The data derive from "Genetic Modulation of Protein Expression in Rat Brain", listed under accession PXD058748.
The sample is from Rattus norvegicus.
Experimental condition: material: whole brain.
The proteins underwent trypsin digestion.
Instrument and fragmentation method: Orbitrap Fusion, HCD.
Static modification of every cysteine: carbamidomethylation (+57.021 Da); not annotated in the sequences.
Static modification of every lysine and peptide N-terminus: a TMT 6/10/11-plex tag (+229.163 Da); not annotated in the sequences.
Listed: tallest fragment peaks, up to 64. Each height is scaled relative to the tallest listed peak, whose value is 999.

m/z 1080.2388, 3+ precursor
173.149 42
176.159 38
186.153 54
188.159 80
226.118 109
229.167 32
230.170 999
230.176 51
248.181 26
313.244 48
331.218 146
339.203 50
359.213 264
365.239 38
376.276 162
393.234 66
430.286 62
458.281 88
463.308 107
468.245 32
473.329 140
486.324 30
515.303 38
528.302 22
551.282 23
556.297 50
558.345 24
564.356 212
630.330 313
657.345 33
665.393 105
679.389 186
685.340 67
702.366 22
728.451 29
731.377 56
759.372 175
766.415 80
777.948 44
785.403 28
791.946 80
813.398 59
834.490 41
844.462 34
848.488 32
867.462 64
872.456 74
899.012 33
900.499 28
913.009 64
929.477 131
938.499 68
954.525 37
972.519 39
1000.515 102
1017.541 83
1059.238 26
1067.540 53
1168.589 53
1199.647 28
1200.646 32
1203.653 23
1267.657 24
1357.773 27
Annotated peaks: 226.118 int PQ, 230.170 tag ion, 331.218 a1, 339.203 int PQL, 359.213 b1, 376.276 y1, 430.286 a2, 458.281 b2, 463.308 y2, 468.245 int PQLE, 486.324 int GAK, 515.303 b3, 564.356 y3, 630.330 b4, 679.389 y4, 731.377 a5, 759.372 b5, 766.415 y5, 791.946 b11++, 844.462 a6, 848.488 b12++, 867.462 y6, 872.456 b6, 913.009 b13++, 929.477 b7, 938.499 y7, 972.519 a8, 1000.515 b8, 1067.540 y8, 1168.589 y9, 1267.657 y10, 1357.773 b9
Sequence: EVGDELGAKPQLEM(+15.99)VTEATSDTSK
Est. probability: 99%
PTMs: oxidation on M14
Elemental formula: C129[13C]12H235N30[15N]3O50S
Monoisotopic mass: 3237.6895 Da
Residues whose order the peaks leave open: P10-Q11